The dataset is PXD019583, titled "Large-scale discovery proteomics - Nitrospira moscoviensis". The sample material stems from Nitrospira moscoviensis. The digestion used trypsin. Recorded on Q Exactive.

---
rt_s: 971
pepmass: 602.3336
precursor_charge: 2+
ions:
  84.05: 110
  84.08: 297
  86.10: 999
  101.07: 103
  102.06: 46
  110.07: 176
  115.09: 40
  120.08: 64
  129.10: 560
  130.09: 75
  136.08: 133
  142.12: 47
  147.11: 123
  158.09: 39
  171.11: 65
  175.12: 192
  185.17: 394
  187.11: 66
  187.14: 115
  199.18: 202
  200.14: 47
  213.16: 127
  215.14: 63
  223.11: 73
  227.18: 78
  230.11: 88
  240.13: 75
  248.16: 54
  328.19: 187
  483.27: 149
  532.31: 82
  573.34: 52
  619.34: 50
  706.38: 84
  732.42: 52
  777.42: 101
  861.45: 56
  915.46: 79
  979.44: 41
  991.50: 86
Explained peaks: 147.11 (y1); 619.34 (y7); 706.38 (y8); 777.42 (y9); 991.50 (y11); 213.16 (b2); 328.19 (b3); 129.10 (y1-H2O); 130.09 (y1-NH3); 185.17 (a2); 171.11 (internal-VA); 84.08 (K-NH3 immonium); 86.10 (L/I immonium)
Ranked matches: {"VIDVASGSAGSIK": "almost certain"}
PTMs: none; Precursor error: +1.6 ppm; Explained intensity: 58%; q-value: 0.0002; Protein match: Putative Molybdate ABC transporter, periplasmic binding protein (NITMOv2_1526, A0A0K2GAG1); Location: 232-244; Observed mass: 1202.653 Da; Order not shown by the fragments: V1-I2, G7-I12